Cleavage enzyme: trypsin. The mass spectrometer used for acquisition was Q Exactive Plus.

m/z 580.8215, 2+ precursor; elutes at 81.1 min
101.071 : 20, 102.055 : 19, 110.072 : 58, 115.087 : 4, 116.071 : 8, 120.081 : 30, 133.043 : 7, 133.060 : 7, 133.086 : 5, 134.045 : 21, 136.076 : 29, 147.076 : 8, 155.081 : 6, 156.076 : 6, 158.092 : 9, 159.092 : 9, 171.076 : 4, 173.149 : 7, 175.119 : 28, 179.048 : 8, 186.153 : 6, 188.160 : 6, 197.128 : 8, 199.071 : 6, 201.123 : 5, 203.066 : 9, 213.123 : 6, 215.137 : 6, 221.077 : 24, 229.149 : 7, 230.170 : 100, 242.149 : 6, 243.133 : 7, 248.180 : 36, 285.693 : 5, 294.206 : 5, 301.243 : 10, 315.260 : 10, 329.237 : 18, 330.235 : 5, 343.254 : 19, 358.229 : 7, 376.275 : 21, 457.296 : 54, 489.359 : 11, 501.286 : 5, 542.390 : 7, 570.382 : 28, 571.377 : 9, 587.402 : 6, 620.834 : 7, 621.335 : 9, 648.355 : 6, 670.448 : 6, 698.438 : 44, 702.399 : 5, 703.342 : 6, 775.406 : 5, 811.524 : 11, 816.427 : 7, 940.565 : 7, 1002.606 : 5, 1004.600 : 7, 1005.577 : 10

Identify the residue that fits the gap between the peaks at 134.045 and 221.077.
That is a gap of 87.032, so it matches serine (S) (residue mass 87.032).

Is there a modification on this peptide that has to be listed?
Yes, the peptide bears a TMT 6/10/11-plex tag on the N-terminus.

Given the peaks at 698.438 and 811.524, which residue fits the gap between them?
Observed 113.086, residue mass 113.084, matched to leucine or isoleucine (L/I).

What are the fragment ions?
134.045 y1 +D
221.077 y2 +S
329.237 b1 +(+229.16)-V
457.296 b2 +Q
570.382 b3 +L
698.438 b4 +Q
811.524 b5 +L
940.565 b6 +E
203.066 y2-H2O
301.243 a1
542.390 a3
670.448 a4
101.071 immonium Q
102.055 immonium E
230.170 intact tag

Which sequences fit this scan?
  (+229.16)-VQLQLESD	high

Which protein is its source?
Lipid-binding serum glycoprotein N-terminal domain-containing protein (LOC111769984, A0A9L0SGN5), residues 198 to 205; number of other genes with the same peptide: 1.

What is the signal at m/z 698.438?
You are looking at b4 at m/z 698.438, which corresponds to the first 4 residues (VQLQ), charge 1+.